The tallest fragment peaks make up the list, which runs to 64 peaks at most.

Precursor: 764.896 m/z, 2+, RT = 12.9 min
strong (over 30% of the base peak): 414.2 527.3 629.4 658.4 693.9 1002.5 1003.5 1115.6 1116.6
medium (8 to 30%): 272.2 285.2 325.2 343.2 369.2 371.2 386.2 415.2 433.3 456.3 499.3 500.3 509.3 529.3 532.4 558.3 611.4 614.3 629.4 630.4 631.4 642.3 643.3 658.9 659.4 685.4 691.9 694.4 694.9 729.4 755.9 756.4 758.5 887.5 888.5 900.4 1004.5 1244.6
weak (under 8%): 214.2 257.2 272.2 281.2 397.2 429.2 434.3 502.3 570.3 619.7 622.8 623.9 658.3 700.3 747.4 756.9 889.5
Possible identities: {"AAAAEIDEEPVSKAK": 0.99}
Molecular formula: C65H109N17O25 | Theoretical neutral mass: 1527.7781 Da | Intensity explained: 67% | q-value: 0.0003 | Protein match: Nascent polypeptide-associated complex subunit alpha (NACA, Q13765) | Residues: 54-68 | Protein's organism: Homo sapiens | Residues the ladder does not order: S12-A14
Assignments:
214.2 → b3
257.2 → a4
285.2 → b4
386.2 → a5
397.2 → b5-NH3
414.2 → b5
433.3 → y4
499.3 → a6
509.3 → b6-H2O
527.3 → b6
532.4 → y5
558.3 → y10++
611.4 → y6-H2O
622.8 → y11++
629.4 → y6
642.3 → b7
643.3 → b7 isotope
658.4 → y12++
691.9 → b14++
693.9 → y13++
729.4 → y14++
755.9 → prec-H2O++
758.5 → y7
887.5 → y8
888.5 → y8 isotope
900.4 → b9
1002.5 → y9
1003.5 → y9 isotope
1115.6 → y10
1116.6 → y10 isotope
1244.6 → y11

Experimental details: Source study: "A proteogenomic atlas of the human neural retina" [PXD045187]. The sample originates from Homo sapiens. Recorded for this sample: material: neural retina; clinical group: healthy (no visual impairment). Cleavage enzyme: chymotrypsin. Spectra were acquired on timsTOF Pro 2. MS2 resolution: low (0.5 m/z tolerance).